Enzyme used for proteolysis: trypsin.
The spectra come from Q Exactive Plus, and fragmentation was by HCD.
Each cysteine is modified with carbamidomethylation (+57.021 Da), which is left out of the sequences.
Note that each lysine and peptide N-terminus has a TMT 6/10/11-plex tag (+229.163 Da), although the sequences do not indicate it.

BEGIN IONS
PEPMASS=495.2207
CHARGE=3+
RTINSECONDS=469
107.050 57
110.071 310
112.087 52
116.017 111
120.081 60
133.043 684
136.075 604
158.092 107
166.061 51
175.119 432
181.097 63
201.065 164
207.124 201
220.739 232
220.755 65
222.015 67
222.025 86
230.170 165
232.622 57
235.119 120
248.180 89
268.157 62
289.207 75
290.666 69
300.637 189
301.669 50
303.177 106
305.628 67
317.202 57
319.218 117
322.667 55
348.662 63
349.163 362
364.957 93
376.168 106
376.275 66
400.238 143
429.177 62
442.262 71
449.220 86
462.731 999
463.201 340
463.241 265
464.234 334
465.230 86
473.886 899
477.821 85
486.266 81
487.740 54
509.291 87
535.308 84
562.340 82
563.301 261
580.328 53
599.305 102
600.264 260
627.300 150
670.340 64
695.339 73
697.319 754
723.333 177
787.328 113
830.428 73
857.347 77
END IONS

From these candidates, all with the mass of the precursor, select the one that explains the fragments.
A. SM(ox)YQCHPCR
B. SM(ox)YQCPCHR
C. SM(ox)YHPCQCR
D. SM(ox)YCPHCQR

Select D (SM(ox)YCPHCQR). Matches (b and y ions) = 6 for A, 6 for B, 7 for C and 13 for D.

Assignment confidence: confident, 99%
Ions assigned: 110.071 imm H, 112.087 imm R-NH3, 133.043 imm C(cam), 136.075 imm Y, 158.092 y1-NH3, 175.119 y1, 230.170 intact tag, 289.207 a1, 300.637 y4^2, 303.177 y2, 317.202 b1, 349.163 y5^2, 400.238 b2-CH4SO, 429.177 y6^2, 463.201 y3, 464.234 b2, 473.886 precursor-CH4SO^3, 563.301 b3-CH4SO, 599.305 a3, 600.264 y4, 627.300 b3, 697.319 y5, 723.333 b4-CH4SO, 787.328 b4, 857.347 y6